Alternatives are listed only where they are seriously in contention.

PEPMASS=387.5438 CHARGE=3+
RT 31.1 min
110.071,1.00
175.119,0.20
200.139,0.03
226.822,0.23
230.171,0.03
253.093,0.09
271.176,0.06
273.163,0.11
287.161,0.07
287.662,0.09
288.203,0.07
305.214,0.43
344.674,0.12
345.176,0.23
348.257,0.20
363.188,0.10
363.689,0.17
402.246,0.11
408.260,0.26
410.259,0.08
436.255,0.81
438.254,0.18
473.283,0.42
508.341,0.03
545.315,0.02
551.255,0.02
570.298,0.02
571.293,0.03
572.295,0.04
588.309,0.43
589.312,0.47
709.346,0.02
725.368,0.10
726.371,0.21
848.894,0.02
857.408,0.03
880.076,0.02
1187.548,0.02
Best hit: [+304.2071]-MHDANIR (99%)
Elemental formula: C42[13C]7H82N14[15N]2O14S
Precursor neutral mass: 1159.610 Da
Order taken from the database: none
Fragment assignments:
175.12 → y1
288.20 → y2
402.25 → y3
473.28 → y4
588.31 → y5
725.37 → y6
363.19 → y6^2+
436.26 → b1
287.16 → b2^2+
344.67 → b3^2+
271.18 → y2-NH3
570.30 → y5-H2O
408.26 → a1
545.32 → a2
253.09 → internal HD
110.07 → imm H
305.21 → intact tag

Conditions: For digestion, trypsin was used. Acquired on Orbitrap Fusion Lumos.